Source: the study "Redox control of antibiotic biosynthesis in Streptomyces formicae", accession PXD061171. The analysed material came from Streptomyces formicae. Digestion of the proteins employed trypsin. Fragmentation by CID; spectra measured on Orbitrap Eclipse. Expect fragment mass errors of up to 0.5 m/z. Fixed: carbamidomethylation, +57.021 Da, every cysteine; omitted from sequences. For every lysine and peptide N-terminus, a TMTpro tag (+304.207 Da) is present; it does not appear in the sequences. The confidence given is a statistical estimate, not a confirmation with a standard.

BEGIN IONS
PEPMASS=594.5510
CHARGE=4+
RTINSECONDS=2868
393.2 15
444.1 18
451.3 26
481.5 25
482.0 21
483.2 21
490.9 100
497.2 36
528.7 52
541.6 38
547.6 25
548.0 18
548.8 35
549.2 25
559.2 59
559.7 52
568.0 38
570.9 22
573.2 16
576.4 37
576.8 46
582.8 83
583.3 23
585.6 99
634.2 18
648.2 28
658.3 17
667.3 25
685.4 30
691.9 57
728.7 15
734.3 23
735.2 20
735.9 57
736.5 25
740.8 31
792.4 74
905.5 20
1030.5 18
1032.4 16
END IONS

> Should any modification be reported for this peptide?
No, there is none to report.

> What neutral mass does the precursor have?
In daltons, 2374.175, from (m/z − 1.00728) × 4.

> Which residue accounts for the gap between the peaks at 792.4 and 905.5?
The residue mass of leucine or isoleucine (L/I) is 113.1, which matches the gap of 113.1.

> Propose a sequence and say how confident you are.
VEDHAHPATAHLGTASWDR
Reliability: 99%

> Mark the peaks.
mz,ion
393.2,b4²⁺
490.9,b11³⁺
497.2,b6²⁺
528.7,b12³⁺
576.8,y16³⁺
634.2,y5
648.2,b3
658.3,y18³⁺ or b10-H2O²⁺
667.3,b10²⁺
691.9,y13²⁺
735.9,b11²⁺
792.4,y7
905.5,y8

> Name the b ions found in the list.
b3, b4, b6, b10, b11 and b12.

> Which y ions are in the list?
y5, y7, y8, y13 and y16.

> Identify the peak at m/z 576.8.
The signal at m/z 576.8 corresponds to y16³⁺, namely the last 16 residues (HAHPATAHLGTASWDR), charge 3+.